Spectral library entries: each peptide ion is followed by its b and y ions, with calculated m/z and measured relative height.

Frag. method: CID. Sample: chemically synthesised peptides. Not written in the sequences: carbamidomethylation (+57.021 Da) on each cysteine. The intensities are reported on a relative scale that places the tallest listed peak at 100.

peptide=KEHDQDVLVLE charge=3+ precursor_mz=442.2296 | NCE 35
- 148.060/15.0 "y1+"
- 261.145/14.0 "y2+"
- 483.238/9.0 "b8++"
- 532.772/100.0 "b9++"
- 589.314/60.0 "b10++"

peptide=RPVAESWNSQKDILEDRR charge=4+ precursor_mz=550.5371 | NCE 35
- 166.114/17.9 "y2++"
- 175.119/25.6 "y1+"
- 223.627/20.5 "y3++"
- 230.129/2.6 "y5+++"
- 254.161/5.1 "b2+"
- 277.158/2.6 "b5++"
- 288.148/46.1 "y4++"
- 320.674/2.6 "b6++"
- 331.220/20.5 "y2+"
- 344.690/12.8 "y5++"
- 348.865/2.6 "y8+++"
- 353.230/7.7 "b3+"
- 391.551/5.1 "y9+++"
- 401.233/92.3 "y6++"
- 413.714/5.1 "b7++"
- 420.562/15.4 "y10+++"
- 424.267/17.9 "b4+"
- 428.555/7.7 "b11+++"
- 446.247/12.8 "y3+"
- 458.576/76.9 "y11+++"
- 458.746/79.5 "y7++"
- 470.735/5.1 "b8++"
- 504.592/7.7 "b13+++"
- 514.251/28.2 "b9++"
- 520.602/20.5 "y12+++"
- 522.793/48.7 "y8++"
- 542.286/35.9 "b14+++"
- 553.309/7.7 "b5+"
- 575.290/5.1 "y4+"
- 578.281/15.4 "b10++"
- 585.300/2.6 "b15+++"
- 586.823/15.4 "y9++"
- 616.306/7.7 "y15+++"
- 623.643/7.7 "b16+++"
- 630.339/74.4 "y10++"
- 640.341/51.3 "b6+"
- 642.328/10.3 "b11++"
- 649.329/7.7 "y16+++"
- 675.676/12.8 "b17+++"
- 681.680/33.3 "y17+++"
- 687.360/100.0 "y11++"
- 688.374/28.2 "y5+"
- 699.842/76.9 "b12++"
- 756.384/7.7 "b13++"
- 780.400/15.4 "y12++"
- 801.458/7.7 "y6+"
- 812.926/5.1 "b14++"
- 823.916/48.7 "y13++"
- 826.421/17.9 "b7+"
- 877.447/10.3 "b15++"
- 888.437/5.1 "y14++"
- 916.485/10.3 "y7+"
- 923.956/15.4 "y15++"
- 934.961/25.6 "b16++"
- 940.464/5.1 "b8+"
- 1027.496/2.6 "b9+"
- 1044.580/5.1 "y8+"

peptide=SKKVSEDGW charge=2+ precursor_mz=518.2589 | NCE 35
- 205.097/42.0 "y1+"
- 216.134/51.0 "b2+"
- 262.119/64.0 "y2+"
- 330.190/2.0 "b6++"
- 344.229/20.0 "b3+"
- 377.146/24.0 "y3+"
- 387.703/29.0 "b7++"
- 410.695/2.0 "y7++"
- 416.214/14.0 "b8++"
- 443.298/83.0 "b4+"
- 474.743/21.0 "y8++"
- 506.188/10.0 "y4+"
- 530.330/13.0 "b5+"
- 593.220/50.0 "y5+"
- 659.372/33.0 "b6+"
- 692.289/27.0 "y6+"
- 774.399/100.0 "b7+"
- 820.384/94.0 "y7+"
- 831.421/52.0 "b8+"

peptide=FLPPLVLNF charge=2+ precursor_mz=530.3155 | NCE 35
- 166.086/2.0 "y1+"
- 261.160/3.0 "b2+"
- 280.129/4.0 "y2+"
- 393.213/65.0 "y3+"
- 492.282/4.0 "y4+"
- 568.349/5.0 "b5+"
- 667.418/100.0 "b6+"
- 780.502/6.0 "b7+"
- 799.471/7.0 "y7+"
- 894.545/5.0 "b8+"

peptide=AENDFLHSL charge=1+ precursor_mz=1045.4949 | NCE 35
- 356.193/18.0 "y3+"
- 430.157/2.0 "b4+"
- 469.277/6.0 "y4+"
- 577.225/3.0 "b5+"
- 616.345/9.0 "y5+"
- 690.309/9.0 "b6+"
- 731.372/3.0 "y6+"
- 827.368/100.0 "b7+"
- 845.415/17.0 "y7+"
- 914.400/75.0 "b8+"

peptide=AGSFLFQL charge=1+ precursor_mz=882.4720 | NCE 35
- 260.160/2.0 "y2+"
- 363.166/3.0 "b4+"
- 407.229/19.0 "y3+"
- 476.250/25.0 "b5+"
- 520.313/10.0 "y4+"
- 623.319/75.0 "b6+"
- 667.381/8.0 "y5+"
- 751.377/100.0 "b7+"
- 754.413/5.0 "y6+"
- 811.435/1.0 "y7+"

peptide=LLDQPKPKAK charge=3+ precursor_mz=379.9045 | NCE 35
- 227.175/18.0 "b2+"
- 342.202/2.0 "b3+"
- 398.756/2.0 "y7++"
- 443.298/2.0 "y4+"
- 456.269/100.0 "y8++"
- 512.811/65.0 "y9++"
- 668.445/2.0 "y6+"

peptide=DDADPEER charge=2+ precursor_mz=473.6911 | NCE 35
- 175.119/18.0 "y1+"
- 231.061/30.0 "b2+"
- 265.632/3.0 "y4++"
- 302.098/22.0 "b3+"
- 304.162/5.0 "y2+"
- 323.146/3.0 "y5++"
- 358.664/11.0 "y6++"
- 416.178/5.0 "y7++"
- 417.125/86.0 "b4+"
- 433.204/5.0 "y3+"
- 514.178/1.0 "b5+"
- 530.257/100.0 "y4+"
- 643.221/3.0 "b6+"
- 645.284/51.0 "y5+"
- 716.321/44.0 "y6+"
- 772.263/5.0 "b7+"

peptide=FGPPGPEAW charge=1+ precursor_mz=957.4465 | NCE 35
- 502.230/2.0 "y4+"
- 656.304/6.0 "y6+"
- 682.320/3.0 "b7+"
- 753.357/100.0 "y7+"
- 810.378/2.0 "y8+"

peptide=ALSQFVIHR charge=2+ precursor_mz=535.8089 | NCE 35
- 175.119/13.0 "y1+"
- 185.128/8.0 "b2+"
- 272.160/5.0 "b3+"
- 312.178/27.0 "y2+"
- 336.203/3.0 "y5++"
- 400.219/10.0 "b4+"
- 425.262/51.0 "y3+"
- 443.748/100.0 "y7++"
- 448.753/2.0 "b8++"
- 500.290/23.0 "y8++"
- 524.330/45.0 "y4+"
- 547.287/6.0 "b5+"
- 646.356/8.0 "b6+"
- 671.399/58.0 "y5+"
- 759.440/4.0 "b7+"
- 799.457/14.0 "y6+"
- 886.489/30.0 "y7+"
- 896.499/10.0 "b8+"

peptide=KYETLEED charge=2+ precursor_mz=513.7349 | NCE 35
- 263.087/23.0 "y2+"
- 292.166/4.0 "b2+"
- 382.695/7.0 "b6++"
- 392.130/26.0 "y3+"
- 421.208/34.0 "b3+"
- 447.216/43.0 "b7++"
- 505.214/27.0 "y4+"
- 522.256/7.0 "b4+"
- 606.262/25.0 "y5+"
- 635.340/65.0 "b5+"
- 735.304/4.0 "y6+"
- 764.383/100.0 "b6+"
- 893.425/80.0 "b7+"

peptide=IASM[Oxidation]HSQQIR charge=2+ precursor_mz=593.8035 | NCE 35
- 175.119/9.1 "y1+"
- 272.160/3.0 "b3+"
- 288.203/15.1 "y2+"
- 316.180/3.0 "y5++"
- 384.709/12.1 "y6++"
- 386.176/3.0 "b7++"
- 416.262/24.2 "y3+"
- 419.196/6.1 "b4+"
- 450.206/3.0 "b8++"
- 458.227/24.2 "y7++"
- 501.743/100.0 "y8++"
- 506.748/6.1 "b9++"
- 537.261/54.5 "y9++"
- 544.320/33.3 "y4+"
- 556.255/21.2 "b5+"
- 631.352/57.6 "y5+"
- 643.287/6.1 "b6+"
- 768.411/63.6 "y6+"
- 771.345/9.1 "b7+"
- 899.404/12.1 "b8+"
- 915.447/3.0 "y7+"
- 1002.479/9.1 "y8+"
- 1012.488/30.3 "b9+"